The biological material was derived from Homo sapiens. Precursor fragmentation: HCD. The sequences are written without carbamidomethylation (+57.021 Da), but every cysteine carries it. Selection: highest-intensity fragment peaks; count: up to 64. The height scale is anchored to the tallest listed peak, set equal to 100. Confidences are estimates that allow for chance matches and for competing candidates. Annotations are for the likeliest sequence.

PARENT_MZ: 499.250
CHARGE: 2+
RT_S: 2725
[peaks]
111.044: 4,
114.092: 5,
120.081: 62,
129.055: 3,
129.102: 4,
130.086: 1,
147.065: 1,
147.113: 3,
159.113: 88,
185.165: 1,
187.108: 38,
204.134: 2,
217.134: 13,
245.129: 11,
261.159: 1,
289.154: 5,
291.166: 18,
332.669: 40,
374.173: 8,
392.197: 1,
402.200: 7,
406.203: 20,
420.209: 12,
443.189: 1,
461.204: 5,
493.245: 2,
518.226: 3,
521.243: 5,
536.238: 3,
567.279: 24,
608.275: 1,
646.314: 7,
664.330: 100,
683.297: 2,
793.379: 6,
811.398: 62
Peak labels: 147.113 [y1], 204.134 [y2], 291.166 [y3], 420.209 [y4], 567.279 [y5], 664.330 [y6], 332.669 [y6++], 811.398 [y7], 406.203 [y7++], 187.108 [b2], 129.102 [y1-H2O], 130.086 [y1-NH3], 402.200 [y4-H2O], 646.314 [y6-H2O], 159.113 [a2], 217.134 [internal FP-CO], 245.129 [internal FP], 374.173 [internal PFE], 392.197 [internal FPF], 461.204 [internal PFES], 518.226 [internal PFESG], 521.243 [internal FPFE], 120.081 [Imm-F]
Interpretation: SVFPFESGK (fairly confident, 90%)
Elemental formula: C47H68N10O14
Share of listed intensity explained: 94%
Protein match: Galectin-3 (LGALS3, P17931)
Protein positions: 188-196
Organism: Homo sapiens
Observed mass: 996.485 Da
Residues whose order the peaks leave open: S1-V2